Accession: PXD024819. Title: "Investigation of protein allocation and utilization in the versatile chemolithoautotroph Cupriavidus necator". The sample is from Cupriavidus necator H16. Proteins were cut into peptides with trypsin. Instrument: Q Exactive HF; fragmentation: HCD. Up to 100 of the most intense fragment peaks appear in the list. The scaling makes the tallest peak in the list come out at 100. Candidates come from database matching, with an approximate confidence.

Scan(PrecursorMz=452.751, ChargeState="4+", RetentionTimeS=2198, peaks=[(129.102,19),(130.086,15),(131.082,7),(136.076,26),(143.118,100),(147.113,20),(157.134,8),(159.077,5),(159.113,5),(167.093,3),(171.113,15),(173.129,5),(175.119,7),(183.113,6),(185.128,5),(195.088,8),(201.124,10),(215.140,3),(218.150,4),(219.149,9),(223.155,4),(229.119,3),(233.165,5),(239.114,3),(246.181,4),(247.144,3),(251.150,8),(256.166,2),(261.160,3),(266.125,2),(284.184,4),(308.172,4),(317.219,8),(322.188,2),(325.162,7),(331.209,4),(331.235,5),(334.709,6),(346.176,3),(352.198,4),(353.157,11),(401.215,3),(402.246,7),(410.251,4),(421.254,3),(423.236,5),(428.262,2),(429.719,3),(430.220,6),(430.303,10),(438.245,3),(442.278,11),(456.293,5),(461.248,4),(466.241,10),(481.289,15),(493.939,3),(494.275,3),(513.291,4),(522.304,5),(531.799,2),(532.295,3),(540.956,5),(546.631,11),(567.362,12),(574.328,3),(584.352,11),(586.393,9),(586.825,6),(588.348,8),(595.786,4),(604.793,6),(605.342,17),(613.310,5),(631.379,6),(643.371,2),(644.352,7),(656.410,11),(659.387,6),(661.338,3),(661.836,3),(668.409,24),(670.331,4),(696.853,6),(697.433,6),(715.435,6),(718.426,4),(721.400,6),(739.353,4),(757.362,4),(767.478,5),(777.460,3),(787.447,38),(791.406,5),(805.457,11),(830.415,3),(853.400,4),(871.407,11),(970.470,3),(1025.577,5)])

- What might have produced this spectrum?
  GISAGHLFGSNVTHLAVK - secure

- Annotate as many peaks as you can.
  [(147.11, "y1"), (246.18, "y2"), (317.22, "y3"), (159.11, "y3++"), (430.30, "y4"), (567.36, "y5"), (284.18, "y5++"), (668.41, "y6"), (334.71, "y6++"), (767.48, "y7"), (1025.58, "y10"), (513.29, "y10++"), (586.83, "y11++"), (643.37, "y12++"), (493.94, "y14+++"), (546.63, "y16+++"), (171.11, "b2"), (129.10, "y1-H2O"), (130.09, "y1-NH3"), (143.12, "a2"), (266.13, "int. AGH"), (308.17, "int. GHL"), (322.19, "int. HLA"), (352.20, "int. THL"), (353.16, "int. SAGH"), (421.25, "int. HLAV"), (423.24, "int. THLA"), (494.28, "y14+++ M+1")]

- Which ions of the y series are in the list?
  y1, y2, y3, y4, y5, y6, y7, y10, y11, y12, y14 and y16.

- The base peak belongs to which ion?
  For m/z 143.118, the assignment is a2: the first 2 residues (GI), charge 1+, minus CO.